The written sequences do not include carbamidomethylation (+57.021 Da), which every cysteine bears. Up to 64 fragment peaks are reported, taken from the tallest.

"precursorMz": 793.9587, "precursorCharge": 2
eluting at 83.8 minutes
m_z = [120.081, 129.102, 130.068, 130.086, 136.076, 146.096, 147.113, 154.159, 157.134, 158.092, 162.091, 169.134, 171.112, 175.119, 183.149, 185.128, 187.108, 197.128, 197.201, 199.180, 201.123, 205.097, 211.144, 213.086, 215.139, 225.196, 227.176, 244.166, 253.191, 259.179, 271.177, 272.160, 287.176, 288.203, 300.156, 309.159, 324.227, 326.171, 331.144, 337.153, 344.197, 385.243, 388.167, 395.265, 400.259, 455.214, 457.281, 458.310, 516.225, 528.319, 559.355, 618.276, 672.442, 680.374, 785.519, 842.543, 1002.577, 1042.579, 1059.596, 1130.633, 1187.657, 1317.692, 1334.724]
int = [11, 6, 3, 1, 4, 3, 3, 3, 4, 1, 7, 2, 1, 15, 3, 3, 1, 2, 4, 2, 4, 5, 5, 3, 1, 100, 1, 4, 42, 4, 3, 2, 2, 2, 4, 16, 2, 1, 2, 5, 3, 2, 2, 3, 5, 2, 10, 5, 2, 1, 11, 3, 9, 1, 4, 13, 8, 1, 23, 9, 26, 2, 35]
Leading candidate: (+26)-LLFGAGCGLITGLIR
Match confidence: moderate
Measured neutral mass: 1585.903 Da
Ion assignments:
- y1, 175.119
- y2, 288.203
- y4, 458.310
- y5, 559.355
- y6, 672.442
- y7, 785.519
- y8, 842.543
- y9, 1002.577
- y10, 1059.596
- y11, 1130.633
- y12, 1187.657
- y13, 1334.724
- b2, 253.191
- b3, 400.259
- b4, 457.281
- b5, 528.319
- y1-NH3, 158.092
- y2-NH3, 271.177
- y10-NH3, 1042.579
- y13-NH3, 1317.692
- a2, 225.196
- int(GL), 171.112
- int(IT-H2O), 197.128
- int(LI-CO), 199.180
- int(FG), 205.097
- int(IT), 215.139
- int(LI), 227.176
- int(ITG), 272.160
- int(CGL), 331.144
- int(GLIT), 385.243
- int(GCGL), 388.167
- immonium F, 120.081

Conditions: The origin of the sample is Treponema denticola ATCC 35405. The sample: strain: ATCC 35405. The digestion used trypsin. The instrument was Q Exactive.